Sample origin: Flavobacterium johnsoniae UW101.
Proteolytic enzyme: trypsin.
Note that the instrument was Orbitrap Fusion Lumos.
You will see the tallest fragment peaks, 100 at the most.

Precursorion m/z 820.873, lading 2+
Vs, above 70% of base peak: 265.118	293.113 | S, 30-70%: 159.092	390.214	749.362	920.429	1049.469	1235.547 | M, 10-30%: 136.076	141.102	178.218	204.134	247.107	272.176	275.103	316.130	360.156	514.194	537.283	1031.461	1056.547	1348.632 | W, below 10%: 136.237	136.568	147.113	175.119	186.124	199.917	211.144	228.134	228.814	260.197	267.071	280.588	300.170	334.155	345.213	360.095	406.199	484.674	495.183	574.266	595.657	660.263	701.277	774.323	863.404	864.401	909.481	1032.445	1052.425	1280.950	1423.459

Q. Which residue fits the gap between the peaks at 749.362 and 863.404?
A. A difference of 114.042 is observed; it matches asparagine (N), residue mass 114.043.

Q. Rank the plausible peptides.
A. EYIWEGNPDFWGK
Probability: 99%

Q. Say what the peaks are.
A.
147.113: y1
204.134: y2
390.214: y3
537.283: y4
749.362: y6
863.404: y7
920.429: y8
1049.469: y9
1235.547: y10
1348.632: y11
293.113: b2
406.199: b3
186.124: y2-18
1031.461: y9-18
1032.445: y9-17
275.103: b2-18
574.266: b4-18
265.118: a2
272.176: int IW-28
300.170: int IW
316.130: int WE
334.155: int FW
360.156: int PDF
136.076: imm Y
159.092: imm W
864.401: y7 isotope

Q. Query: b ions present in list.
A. b2 and b3.

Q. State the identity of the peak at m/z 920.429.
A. The signal at m/z 920.429 corresponds to y8, namely the last 8 residues (GNPDFWGK), charge 1+.

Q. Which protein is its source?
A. Aldose 1-epimerase (Fjoh_3438, A5FEB3), residues 31 to 43.

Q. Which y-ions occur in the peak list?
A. y1, y2, y3, y4, y6, y7, y8, y9, y10 and y11.